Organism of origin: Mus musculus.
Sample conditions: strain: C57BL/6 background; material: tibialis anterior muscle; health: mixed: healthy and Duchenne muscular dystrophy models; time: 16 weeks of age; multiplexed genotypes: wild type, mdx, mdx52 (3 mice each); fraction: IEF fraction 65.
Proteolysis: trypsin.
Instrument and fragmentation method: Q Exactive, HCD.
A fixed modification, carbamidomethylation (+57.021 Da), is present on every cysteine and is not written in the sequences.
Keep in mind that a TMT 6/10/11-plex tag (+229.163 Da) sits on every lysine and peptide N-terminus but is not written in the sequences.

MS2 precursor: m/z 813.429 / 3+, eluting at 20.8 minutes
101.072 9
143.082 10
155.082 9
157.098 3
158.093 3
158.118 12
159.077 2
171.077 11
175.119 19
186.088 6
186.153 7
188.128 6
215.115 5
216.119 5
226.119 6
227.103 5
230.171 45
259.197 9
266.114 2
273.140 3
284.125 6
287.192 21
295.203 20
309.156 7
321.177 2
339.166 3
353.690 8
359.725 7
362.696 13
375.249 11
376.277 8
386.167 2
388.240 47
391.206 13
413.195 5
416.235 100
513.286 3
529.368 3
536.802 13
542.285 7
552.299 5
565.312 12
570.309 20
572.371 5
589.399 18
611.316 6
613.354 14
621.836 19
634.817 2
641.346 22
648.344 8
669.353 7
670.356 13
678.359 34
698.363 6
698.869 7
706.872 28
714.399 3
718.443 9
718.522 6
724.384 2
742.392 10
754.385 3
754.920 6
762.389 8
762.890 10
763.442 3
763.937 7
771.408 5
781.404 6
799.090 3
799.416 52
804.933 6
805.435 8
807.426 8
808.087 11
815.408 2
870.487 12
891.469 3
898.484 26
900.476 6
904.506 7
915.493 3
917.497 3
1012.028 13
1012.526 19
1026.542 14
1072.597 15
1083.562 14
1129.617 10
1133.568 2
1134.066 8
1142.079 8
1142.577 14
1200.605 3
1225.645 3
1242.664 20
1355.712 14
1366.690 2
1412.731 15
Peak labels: {"imm Q": 101.072, "int GP(+15.99)-CO": 143.082, "int PG": 155.082, "int GV": 157.098, "y1-NH3": 158.093, "int TG": 159.077, "int GP(+15.99)": 171.077, "y1": 175.119, "int QG": 186.088, "int PGA": 226.119, "int EP": 227.103, "tag ion": 230.171, "a1": 259.197, "int EPG-H2O": 266.114, "int EPG": 284.125, "b1": 287.192, "y3^2+": 295.203, "int P(+15.99)GPA": 339.166, "y4^2+": 359.725, "a2": 388.240, "b2": 416.235, "b3": 513.286, "y8^2+": 536.802, "b4-H2O": 552.299, "y9^2+": 565.312, "b4": 570.309, "y3-NH3": 572.371, "y3": 589.399, "a5": 613.354, "y10^2+": 621.836, "b5": 641.346, "y11-H2O^2+": 669.353, "y11^2+": 678.359, "y12-NH3^2+": 698.363, "y12-NH3^2+ 13C": 698.869, "y12^2+": 706.872, "a6": 714.399, "y4": 718.443, "b6-H2O": 724.384, "b6": 742.392, "y13-NH3^2+": 762.389, "y13-NH3^2+ 13C": 762.890, "b7-H2O": 781.404, "b7": 799.416, "precursor-H2O^3+": 807.426, "a8": 870.487, "b8": 898.484, "y6": 904.506, "y19^2+": 1012.028, "y19^2+ 13C": 1012.526, "b9": 1026.542, "y8": 1072.597, "b10": 1083.562, "y9": 1129.617, "y10-NH3": 1225.645, "y10": 1242.664, "y11": 1355.712, "b13": 1366.690, "y12": 1412.731}
Ranking:
1. GEPGATGVQGP(+15.99)P(+15.99)GPAGEEGKR (probable)
PTMs: oxidation on P11 and oxidation on P12
Theoretical neutral mass: 2437.2603 Da
Taxon: Mus musculus
Neutral mass: 2437.265 Da